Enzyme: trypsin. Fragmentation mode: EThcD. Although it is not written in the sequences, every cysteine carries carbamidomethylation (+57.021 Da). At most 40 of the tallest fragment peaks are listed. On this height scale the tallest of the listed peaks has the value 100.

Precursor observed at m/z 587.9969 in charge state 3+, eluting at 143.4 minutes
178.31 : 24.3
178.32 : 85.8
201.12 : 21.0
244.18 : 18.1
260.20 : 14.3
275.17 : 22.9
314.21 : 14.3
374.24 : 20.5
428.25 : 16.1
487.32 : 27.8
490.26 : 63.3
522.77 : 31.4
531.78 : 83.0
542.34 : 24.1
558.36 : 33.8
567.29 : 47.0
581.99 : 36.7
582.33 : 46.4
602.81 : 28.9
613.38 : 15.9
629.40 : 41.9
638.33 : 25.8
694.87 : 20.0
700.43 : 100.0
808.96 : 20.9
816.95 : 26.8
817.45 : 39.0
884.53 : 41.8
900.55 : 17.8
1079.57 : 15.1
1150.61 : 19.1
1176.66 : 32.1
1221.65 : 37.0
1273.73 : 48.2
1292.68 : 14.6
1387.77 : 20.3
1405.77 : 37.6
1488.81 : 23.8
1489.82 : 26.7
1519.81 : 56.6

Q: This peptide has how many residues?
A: The peptide is 16 residues long.

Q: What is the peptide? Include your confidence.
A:
1. EKTNFLETVAAALNLK: 0.99

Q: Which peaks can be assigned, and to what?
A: 201.12 (int(TV)); 244.18 (z2); 260.20 (y2); 275.17 (c2); 374.24 (y3); 487.32 (y4); 490.26 (c4); 522.77 (b9-H2O(2+)); 531.78 (b9(2+)); 542.34 (z5); 558.36 (y5); 567.29 (b10(2+)); 581.99 (precursor-H2O(3+)); 582.33 (precursor-NH3(3+)); 602.81 (b11(2+)); 613.38 (z6); 629.40 (y6); 638.33 (b12(2+)); 694.87 (b13(2+)); 700.43 (y7); 808.96 (z15(2+)); 816.95 (c15(2+)); 817.45 (c15(2+) M+1); 884.53 (z9); 900.55 (y9); 1079.57 (c9); 1150.61 (c10); 1221.65 (c11); 1273.73 (z12); 1292.68 (c12); 1387.77 (z13); 1405.77 (c13); 1488.81 (z14); 1489.82 (z14+H); 1519.81 (c14)

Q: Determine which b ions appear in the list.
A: b9, b10, b11, b12 and b13.

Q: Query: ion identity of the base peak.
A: The ion y7 accounts for m/z 700.43: the last 7 residues (AAALNLK), charge 1+.

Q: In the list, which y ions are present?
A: y2, y3, y4, y5, y6, y7 and y9.

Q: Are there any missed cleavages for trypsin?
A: 1 altogether: after K2.